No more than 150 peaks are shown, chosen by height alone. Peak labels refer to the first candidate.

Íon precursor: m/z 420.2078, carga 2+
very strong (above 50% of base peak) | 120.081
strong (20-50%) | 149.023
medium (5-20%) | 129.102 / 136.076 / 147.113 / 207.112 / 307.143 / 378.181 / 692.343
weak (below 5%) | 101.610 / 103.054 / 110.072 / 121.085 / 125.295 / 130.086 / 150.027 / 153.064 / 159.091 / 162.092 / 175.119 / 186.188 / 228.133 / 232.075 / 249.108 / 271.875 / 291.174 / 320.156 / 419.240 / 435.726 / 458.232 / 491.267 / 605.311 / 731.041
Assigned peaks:
147.113: y1 +K
307.143: y2 +C(cam)
378.181: y3 +A
491.267: y4 +I
605.311: y5 +N
692.343: y6 +S
129.102: y1-H2O
130.086: y1-NH3
207.112: a2
228.133: internal NI
232.075: internal AC(cam)
120.081: immonium F
121.085: immonium F isotope
Proposed peptide: FSNIAC(cam)K
Confidence in the match: confident
Mass error: +0.4 ppm | Explained intensity: 64% | Bonds covered: 6 of 6 | Observed mass: 838.401 Da | Order not shown by the fragments: none

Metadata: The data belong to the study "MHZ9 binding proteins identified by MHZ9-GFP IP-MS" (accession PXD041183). The sample was prepared from Oryza sativa. Conditions of this sample: material: etiolated seedlings; treatment: ethylene; dose: 10 μL/L; time: 8 h ethylene, 2-day-old seedlings; extract: GFP-Trap immunoprecipitation. The protease here was trypsin. Source instrument: Q Exactive.